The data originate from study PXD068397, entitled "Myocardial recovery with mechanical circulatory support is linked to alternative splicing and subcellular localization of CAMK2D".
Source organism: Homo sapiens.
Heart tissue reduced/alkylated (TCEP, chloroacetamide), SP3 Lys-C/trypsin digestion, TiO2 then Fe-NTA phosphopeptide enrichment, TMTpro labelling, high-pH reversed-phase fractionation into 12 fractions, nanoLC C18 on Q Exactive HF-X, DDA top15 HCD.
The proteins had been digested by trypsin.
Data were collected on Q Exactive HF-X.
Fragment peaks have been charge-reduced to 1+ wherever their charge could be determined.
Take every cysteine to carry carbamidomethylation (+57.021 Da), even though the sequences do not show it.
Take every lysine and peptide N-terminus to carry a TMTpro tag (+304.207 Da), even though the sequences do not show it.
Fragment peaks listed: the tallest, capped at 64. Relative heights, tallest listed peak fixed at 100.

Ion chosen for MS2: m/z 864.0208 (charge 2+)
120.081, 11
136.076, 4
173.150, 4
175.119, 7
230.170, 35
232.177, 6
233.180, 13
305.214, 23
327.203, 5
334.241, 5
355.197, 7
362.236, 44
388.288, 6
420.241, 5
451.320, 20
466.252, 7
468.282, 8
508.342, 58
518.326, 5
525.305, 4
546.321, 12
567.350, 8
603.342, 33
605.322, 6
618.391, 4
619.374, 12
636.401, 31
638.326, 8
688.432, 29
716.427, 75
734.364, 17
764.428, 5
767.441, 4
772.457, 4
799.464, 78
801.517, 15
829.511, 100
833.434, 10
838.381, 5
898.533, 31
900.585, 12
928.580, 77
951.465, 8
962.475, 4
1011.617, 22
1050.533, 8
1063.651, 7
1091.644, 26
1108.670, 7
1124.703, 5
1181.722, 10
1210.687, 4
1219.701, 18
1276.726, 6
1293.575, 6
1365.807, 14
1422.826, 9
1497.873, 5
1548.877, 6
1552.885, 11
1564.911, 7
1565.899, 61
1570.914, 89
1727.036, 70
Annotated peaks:
Y immonium	136.076
cleaved tag	305.214
a(1)	334.241
internal PSGL	355.197
b(1)	362.236
y(1)	451.320
internal PSGLL	468.282
y(2)	508.342
a(3)	518.326
b(3)	546.321
internal PSGLLV	567.350
b(4)	603.342
y(3)-H2O	618.391
y(3)-NH3	619.374
y(3)	636.401
a(5)	688.432
b(5)	716.427
y(4)	799.464
a(6)	801.517
b(6)	829.511
y(5)	898.533
a(7)	900.585
b(7)	928.580
y(6)	1011.617
a(8)	1063.651
b(8)	1091.644
y(7)	1124.703
y(8)	1181.722
b(9)	1219.701
b(10)	1276.726
y(10)	1365.807
p	1727.036
Top candidate: GPSGLLVYQGK
Conf.: 99%
Formula: C67[13C]14H133N15[15N]4O21
Monoisotopic mass: 1726.0275 Da
Matched intensity: 69%
Cleavages seen: 9 of 10
Source protein: NADH-cytochrome b5 reductase 3 (CYB5R3, P00387)
Taxon: Homo sapiens
Neutral mass: 1726.027 Da
Order not shown by the fragments: P2-S3